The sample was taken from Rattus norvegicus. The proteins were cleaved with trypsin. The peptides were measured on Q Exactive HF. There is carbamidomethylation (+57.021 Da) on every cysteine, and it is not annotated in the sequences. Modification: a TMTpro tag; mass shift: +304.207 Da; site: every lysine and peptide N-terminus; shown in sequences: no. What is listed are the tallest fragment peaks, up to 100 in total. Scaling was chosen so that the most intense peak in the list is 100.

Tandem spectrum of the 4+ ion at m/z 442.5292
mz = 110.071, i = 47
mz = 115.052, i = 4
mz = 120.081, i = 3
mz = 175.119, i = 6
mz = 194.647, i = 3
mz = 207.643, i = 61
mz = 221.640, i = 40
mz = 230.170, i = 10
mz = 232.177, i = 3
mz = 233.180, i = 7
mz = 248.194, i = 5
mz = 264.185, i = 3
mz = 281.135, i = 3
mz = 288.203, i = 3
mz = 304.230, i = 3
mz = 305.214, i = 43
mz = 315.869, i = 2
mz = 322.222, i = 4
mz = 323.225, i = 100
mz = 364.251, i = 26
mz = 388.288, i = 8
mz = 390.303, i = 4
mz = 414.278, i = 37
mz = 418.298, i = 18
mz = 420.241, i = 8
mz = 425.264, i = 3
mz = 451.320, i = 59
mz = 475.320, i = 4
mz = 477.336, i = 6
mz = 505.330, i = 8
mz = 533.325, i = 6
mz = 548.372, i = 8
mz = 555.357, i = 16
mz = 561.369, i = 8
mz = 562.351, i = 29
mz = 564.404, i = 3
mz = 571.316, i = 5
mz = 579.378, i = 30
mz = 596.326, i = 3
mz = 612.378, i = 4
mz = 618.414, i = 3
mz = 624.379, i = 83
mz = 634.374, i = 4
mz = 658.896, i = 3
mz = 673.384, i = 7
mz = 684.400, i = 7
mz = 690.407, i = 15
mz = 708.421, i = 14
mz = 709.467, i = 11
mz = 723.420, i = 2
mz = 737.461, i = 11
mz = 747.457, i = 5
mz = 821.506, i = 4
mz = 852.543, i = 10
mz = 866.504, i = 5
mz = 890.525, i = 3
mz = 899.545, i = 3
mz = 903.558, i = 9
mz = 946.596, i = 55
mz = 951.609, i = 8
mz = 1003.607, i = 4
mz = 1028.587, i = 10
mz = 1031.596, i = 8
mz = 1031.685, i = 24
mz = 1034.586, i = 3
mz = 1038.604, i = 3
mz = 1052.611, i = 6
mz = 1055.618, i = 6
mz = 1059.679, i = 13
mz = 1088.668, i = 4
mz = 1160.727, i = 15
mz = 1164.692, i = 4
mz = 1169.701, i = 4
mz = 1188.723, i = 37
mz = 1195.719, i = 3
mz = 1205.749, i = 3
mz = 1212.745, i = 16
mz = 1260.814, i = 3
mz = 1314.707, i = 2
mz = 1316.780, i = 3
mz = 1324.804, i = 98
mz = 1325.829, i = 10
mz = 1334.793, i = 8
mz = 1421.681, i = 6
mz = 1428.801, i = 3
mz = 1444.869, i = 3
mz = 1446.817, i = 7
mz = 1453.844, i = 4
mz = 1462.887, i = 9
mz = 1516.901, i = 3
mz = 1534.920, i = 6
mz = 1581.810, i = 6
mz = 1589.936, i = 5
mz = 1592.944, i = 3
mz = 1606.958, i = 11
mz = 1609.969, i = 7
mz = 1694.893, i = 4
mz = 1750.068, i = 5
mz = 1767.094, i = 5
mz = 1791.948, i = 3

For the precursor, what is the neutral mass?
The neutral mass is 1766.088 Da, from (m/z − 1.00728) × 4.

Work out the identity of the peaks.
- 110.07: Imm-H
- 221.64: b1^2+
- 305.21: intact tag
- 414.28: a1
- 451.32: y1
- 555.36: b2
- 658.90: b6^2+
- 684.40: b3
- 1195.72: y5-NH3
- 1212.75: y5
- 1316.78: b6
- 1325.83: y6
- 1767.09: precursor

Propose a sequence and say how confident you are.
- HLEEAKK: good

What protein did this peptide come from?
Centrosomal protein of 164 kDa (Cep164, M0R9A9), residues 1580 to 1586.

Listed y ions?
y1, y5 and y6.

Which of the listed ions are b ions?
b1, b2, b3 and b6.

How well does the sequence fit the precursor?
Against the calculated m/z of 442.5291, the error is +0.3 ppm.